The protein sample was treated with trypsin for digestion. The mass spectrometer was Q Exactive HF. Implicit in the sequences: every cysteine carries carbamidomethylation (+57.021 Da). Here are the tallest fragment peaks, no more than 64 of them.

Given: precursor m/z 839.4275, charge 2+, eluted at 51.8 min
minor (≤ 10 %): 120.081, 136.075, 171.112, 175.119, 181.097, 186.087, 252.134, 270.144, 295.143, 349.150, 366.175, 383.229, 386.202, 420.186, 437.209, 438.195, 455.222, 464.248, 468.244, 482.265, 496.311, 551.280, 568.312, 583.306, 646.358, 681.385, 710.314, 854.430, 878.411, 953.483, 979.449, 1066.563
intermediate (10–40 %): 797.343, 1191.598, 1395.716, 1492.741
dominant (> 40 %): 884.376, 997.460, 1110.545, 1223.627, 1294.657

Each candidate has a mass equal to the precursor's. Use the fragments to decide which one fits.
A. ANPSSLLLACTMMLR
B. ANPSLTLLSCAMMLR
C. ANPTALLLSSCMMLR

C
Compare the matched b and y ions: 4 for A, 4 for B and 13 for C.

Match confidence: 99%
Fragment matches: [(997.460, "y8"), (1110.545, "y9"), (884.376, "y7"), (1223.627, "y10"), (1294.657, "y11"), (797.343, "y6"), (1395.716, "y12"), (568.312, "b6"), (383.229, "int. PTAL"), (551.280, "b6-NH3"), (710.314, "y5"), (270.144, "int. PTA"), (979.449, "y8-H2O"), (496.311, "int. PTALL"), (437.209, "b5-H2O"), (681.385, "b7"), (252.134, "int. PTA-H2O"), (366.175, "b4-H2O"), (175.119, "y1"), (455.222, "b5"), (438.195, "b5-NH3"), (186.087, "b2")]